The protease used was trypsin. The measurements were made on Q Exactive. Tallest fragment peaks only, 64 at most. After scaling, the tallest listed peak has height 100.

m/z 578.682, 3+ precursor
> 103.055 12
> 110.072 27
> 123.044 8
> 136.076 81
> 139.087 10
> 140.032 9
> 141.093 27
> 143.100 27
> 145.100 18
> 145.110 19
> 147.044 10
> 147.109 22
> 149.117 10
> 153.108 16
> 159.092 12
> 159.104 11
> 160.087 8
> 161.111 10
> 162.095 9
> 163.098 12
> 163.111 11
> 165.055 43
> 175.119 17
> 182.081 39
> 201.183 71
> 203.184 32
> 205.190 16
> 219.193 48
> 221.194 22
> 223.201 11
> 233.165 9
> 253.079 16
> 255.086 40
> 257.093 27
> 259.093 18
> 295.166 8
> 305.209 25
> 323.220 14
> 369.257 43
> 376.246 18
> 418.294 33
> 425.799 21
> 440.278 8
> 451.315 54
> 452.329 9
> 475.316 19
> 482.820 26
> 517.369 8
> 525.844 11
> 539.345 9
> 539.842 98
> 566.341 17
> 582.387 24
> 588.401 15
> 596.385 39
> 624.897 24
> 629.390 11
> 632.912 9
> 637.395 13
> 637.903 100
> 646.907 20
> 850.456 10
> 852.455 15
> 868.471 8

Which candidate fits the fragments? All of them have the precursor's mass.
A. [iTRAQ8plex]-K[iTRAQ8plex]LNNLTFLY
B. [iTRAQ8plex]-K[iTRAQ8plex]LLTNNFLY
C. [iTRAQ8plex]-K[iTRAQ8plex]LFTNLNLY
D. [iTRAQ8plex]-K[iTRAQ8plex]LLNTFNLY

Candidate A. Matched b and y ion counts: 8 for A, 5 for B, 4 for C and 4 for D.

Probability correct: 0.99
Identified fragments: imm. Y at 136.076; y1 at 182.081; y2 at 295.166; whole tag at 305.209; b1 2+ at 369.257; b2 2+ at 425.799; b3 2+ at 482.820; b4 2+ at 539.842; b5 2+ at 596.385; b6-H2O 2+ at 637.903; b6 2+ at 646.907